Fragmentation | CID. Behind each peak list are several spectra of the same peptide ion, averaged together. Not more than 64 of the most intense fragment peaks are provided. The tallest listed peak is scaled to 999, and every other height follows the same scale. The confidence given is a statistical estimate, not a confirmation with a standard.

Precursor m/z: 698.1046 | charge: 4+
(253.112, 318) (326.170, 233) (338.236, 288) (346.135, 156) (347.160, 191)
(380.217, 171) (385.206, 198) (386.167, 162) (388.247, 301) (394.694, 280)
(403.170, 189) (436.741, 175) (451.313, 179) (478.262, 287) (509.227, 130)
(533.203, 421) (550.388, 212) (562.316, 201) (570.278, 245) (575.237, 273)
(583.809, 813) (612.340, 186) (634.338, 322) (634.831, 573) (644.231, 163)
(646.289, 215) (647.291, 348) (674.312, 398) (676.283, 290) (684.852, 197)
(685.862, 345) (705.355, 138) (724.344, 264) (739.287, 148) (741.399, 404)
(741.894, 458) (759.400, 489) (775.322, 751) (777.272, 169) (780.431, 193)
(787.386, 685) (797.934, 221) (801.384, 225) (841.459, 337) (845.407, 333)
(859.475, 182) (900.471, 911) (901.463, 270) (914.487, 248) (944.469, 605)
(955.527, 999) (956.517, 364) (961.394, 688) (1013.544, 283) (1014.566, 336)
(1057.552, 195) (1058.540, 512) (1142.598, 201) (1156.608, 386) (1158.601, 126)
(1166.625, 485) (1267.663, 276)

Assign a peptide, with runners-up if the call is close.
* IADASGMEWFSIITTPNPVFSHLAGK [0.99]

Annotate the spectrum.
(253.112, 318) [unknown] (326.170, 233) [unknown] (338.236, 288) [unknown] (346.135, 156) [unknown] (347.160, 191) [unknown]
(380.217, 171) [y7++] (385.206, 198) [unknown] (386.167, 162) [unknown] (388.247, 301) [y4] (394.694, 280) [unknown]
(403.170, 189) [unknown] (436.741, 175) [unknown] (451.313, 179) [unknown] (478.262, 287) [y9++] (509.227, 130) [unknown]
(533.203, 421) [unknown] (550.388, 212) [unknown] (562.316, 201) [unknown] (570.278, 245) [unknown] (575.237, 273) [unknown]
(583.809, 813) [y11++] (612.340, 186) [y6] (634.338, 322) [y12++] (634.831, 573) [unknown] (644.231, 163) [unknown]
(646.289, 215) [b7] (647.291, 348) [unknown] (674.312, 398) [unknown] (676.283, 290) [unknown] (684.852, 197) [y13++]
(685.862, 345) [unknown] (705.355, 138) [unknown] (724.344, 264) [unknown] (739.287, 148) [unknown] (741.399, 404) [y14++]
(741.894, 458) [y14++ M+1] (759.400, 489) [y7] (775.322, 751) [b8] (777.272, 169) [unknown] (780.431, 193) [unknown]
(787.386, 685) [unknown] (797.934, 221) [y15++] (801.384, 225) [unknown] (841.459, 337) [y16++] (845.407, 333) [unknown]
(859.475, 182) [unknown] (900.471, 911) [unknown] (901.463, 270) [unknown] (914.487, 248) [unknown] (944.469, 605) [unknown]
(955.527, 999) [y9] (956.517, 364) [y9 M+1] (961.394, 688) [b9] (1013.544, 283) [unknown] (1014.566, 336) [unknown]
(1057.552, 195) [unknown] (1058.540, 512) [unknown] (1142.598, 201) [unknown] (1156.608, 386) [unknown] (1158.601, 126) [unknown]
(1166.625, 485) [y11] (1267.663, 276) [y12]